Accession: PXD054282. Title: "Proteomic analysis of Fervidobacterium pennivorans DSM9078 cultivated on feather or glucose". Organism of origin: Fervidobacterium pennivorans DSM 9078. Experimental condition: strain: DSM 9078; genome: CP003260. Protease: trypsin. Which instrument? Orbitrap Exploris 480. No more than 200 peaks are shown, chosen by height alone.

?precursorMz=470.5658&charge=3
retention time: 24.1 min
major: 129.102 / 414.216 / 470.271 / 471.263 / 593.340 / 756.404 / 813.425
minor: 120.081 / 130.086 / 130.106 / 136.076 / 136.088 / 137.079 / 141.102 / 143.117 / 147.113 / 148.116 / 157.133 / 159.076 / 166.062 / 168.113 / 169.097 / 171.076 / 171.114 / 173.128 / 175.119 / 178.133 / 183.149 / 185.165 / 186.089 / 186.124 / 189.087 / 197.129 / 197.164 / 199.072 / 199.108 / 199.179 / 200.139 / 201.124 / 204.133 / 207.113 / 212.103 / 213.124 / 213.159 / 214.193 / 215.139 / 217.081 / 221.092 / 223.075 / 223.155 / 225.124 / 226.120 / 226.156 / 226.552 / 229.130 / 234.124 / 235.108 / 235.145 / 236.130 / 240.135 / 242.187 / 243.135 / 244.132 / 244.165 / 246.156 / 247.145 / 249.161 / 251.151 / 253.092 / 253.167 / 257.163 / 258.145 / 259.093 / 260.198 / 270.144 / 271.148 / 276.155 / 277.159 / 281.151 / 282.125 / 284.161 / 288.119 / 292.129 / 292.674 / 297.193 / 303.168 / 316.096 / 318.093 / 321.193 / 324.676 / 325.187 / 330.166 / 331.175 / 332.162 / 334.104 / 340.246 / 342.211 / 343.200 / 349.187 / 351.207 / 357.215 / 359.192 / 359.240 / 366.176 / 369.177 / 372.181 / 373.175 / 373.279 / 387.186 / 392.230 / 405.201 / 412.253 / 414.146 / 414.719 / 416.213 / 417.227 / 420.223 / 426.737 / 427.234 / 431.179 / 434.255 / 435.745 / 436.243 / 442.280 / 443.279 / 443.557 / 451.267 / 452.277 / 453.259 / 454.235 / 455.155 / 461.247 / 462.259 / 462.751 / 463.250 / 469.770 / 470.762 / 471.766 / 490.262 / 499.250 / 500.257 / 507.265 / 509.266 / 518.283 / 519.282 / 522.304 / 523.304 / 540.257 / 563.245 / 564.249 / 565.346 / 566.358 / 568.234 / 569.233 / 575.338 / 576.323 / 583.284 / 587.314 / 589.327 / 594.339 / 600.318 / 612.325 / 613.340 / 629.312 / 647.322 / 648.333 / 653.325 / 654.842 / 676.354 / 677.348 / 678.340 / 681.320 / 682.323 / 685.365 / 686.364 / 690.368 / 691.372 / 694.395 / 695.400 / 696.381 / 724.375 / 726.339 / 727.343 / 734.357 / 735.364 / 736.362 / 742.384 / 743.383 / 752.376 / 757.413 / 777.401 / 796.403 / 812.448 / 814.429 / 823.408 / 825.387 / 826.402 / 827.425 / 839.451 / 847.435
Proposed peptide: KTEGM(ox)ISELEEK
How sure: 90%
Mods: oxidation on M5
Molecular formula: C58H100N14O24S
Precursor error: +0.0 ppm
From protein: Rad50/SbcC-type AAA domain-containing protein (Ferpe_1043, H9UCA7)
Position in protein: 157-168
Organism: Fervidobacterium pennivorans
Order not shown by the fragments: K1-E3
Fragment assignments: [(147.113, "y1 +K"), (276.155, "y2 +E"), (405.201, "y3 +E"), (518.283, "y4 +L"), (647.322, "y5 +E"), (734.357, "y6 +S"), (847.435, "y7 +I"), (359.192, "b3 +KTE"), (416.213, "b4 +G"), (563.245, "b5 +M(ox)"), (282.125, "b5²⁺"), (129.102, "y1-H2O"), (130.086, "y1-NH3"), (258.145, "y2-H2O"), (387.186, "y3-H2O"), (629.312, "y5-H2O"), (213.124, "b2-NH3"), (499.250, "b5-CH4SO"), (373.175, "b7-H2O²⁺"), (130.106, "y1-H2O iso1"), (148.116, "y1 iso1"), (277.159, "y2 iso1"), (500.257, "b5-CH4SO iso1"), (519.282, "y4 iso1"), (564.249, "b5 iso1"), (735.364, "y6 iso1"), (736.362, "y6 iso2")]